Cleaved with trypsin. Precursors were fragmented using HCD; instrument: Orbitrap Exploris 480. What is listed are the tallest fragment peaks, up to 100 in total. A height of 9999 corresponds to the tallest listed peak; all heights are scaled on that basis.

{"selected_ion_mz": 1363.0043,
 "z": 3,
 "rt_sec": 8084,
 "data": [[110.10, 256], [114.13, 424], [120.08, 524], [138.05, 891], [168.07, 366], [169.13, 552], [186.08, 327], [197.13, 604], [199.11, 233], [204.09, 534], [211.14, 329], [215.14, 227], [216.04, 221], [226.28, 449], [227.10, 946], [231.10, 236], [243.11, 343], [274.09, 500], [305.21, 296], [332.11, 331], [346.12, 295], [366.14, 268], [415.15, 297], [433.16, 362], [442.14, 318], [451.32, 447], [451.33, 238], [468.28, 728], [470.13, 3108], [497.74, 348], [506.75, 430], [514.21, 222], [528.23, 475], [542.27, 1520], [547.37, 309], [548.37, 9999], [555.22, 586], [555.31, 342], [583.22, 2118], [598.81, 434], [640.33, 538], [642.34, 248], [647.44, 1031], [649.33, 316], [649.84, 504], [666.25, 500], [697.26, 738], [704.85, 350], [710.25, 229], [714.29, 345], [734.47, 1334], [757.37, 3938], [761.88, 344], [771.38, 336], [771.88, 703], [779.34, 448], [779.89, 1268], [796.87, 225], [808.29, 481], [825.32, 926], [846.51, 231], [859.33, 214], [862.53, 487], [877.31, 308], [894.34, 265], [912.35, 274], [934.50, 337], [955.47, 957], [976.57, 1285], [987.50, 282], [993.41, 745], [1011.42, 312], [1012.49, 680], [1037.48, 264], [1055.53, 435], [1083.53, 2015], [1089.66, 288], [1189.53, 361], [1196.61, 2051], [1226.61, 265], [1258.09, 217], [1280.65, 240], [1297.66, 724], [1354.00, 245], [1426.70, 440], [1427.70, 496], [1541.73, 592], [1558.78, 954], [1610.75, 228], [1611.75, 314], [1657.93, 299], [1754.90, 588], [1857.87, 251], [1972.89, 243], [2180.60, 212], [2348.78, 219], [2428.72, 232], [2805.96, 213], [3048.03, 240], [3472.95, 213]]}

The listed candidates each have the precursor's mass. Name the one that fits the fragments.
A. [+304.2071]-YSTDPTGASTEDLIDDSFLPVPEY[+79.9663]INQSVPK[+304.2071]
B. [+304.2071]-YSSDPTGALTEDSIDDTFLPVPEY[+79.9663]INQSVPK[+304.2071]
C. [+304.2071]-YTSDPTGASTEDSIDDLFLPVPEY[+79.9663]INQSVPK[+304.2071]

Option: B; peptide: [+304.2071]-YSSDPTGALTEDSIDDTFLPVPEY[+79.9663]INQSVPK[+304.2071].

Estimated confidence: 99%
Assigned peaks:
Imm-F: 120.08
internal PV-CO: 169.13
internal PV: 197.13
internal PT: 199.11
internal LP: 211.14
internal LT: 215.14
Imm-Y(ph): 216.04
internal PE: 227.10
internal TE: 231.10
internal NQ: 243.11
intact tag: 305.21
internal EDS: 332.11
internal TED: 346.12
internal TEDS: 433.16
y1: 451.32
b1: 468.28
internal PEY[+79.9663]: 470.13
y2: 548.37
b2: 555.31
internal PEY[+79.9663]I: 583.22
b3: 642.34
y3: 647.44
internal PVPEY[+79.9663]: 666.25
internal PEY[+79.9663]IN: 697.26
y4: 734.47
b4: 757.37
y10-NH3++: 771.38
internal PVPEY[+79.9663]I: 779.34
y10++: 779.89
internal PEY[+79.9663]INQ: 825.32
y5: 862.53
y13++: 934.50
b6: 955.47
y6: 976.57
b7: 1012.49
a8: 1055.53
b8: 1083.53
y7: 1089.66
b9: 1196.61
b10: 1297.66
b11: 1426.70
b11 isotope: 1427.70
b12: 1541.73
y10: 1558.78
b13-H2O: 1610.75
b13-H2O isotope: 1611.75
y12: 1754.90